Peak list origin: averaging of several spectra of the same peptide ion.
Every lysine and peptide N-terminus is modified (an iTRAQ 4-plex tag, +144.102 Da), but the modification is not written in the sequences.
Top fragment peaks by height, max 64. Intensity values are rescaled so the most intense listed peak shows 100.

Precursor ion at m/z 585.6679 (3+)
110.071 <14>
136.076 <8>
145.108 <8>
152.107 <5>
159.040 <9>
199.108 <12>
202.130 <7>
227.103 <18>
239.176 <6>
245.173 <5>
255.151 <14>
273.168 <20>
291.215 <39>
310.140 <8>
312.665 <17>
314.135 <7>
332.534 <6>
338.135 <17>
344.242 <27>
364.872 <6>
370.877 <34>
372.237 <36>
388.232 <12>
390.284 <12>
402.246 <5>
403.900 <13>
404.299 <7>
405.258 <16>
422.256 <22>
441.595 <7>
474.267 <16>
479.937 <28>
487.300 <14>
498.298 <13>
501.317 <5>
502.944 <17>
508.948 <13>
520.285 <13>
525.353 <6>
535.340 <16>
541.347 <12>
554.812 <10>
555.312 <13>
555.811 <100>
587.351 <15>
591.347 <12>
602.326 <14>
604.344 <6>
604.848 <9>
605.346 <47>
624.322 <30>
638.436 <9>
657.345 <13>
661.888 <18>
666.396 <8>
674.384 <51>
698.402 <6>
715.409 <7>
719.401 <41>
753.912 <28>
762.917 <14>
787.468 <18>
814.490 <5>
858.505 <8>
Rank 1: GAVHDVKDVLDSVL
Match confidence: high
Share of listed intensity explained: 46%; Cleavages seen: 11 of 13; Order not fixed by the main ion series: V6-K7, V13-L14
Identified fragments: 202.130 = b1, 273.168 = b2, 372.237 = b3, 255.151 = b4 2+, 624.322 = b5, 312.665 = b5 2+, 498.298 = b7 2+, 555.811 = b8 2+, 605.346 = b9 2+, 661.888 = b10 2+, 719.401 = b11 2+, 762.917 = b12 2+, 753.912 = b12-H2O 2+, 245.173 = a2, 344.242 = a3, 388.232 = int(KD), 487.300 = int(DVK), 602.326 = int(DVKD), 110.071 = H immonium, 145.108 = whole tag

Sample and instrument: Organism: Plasmodium falciparum. Fragment ions were generated by HCD.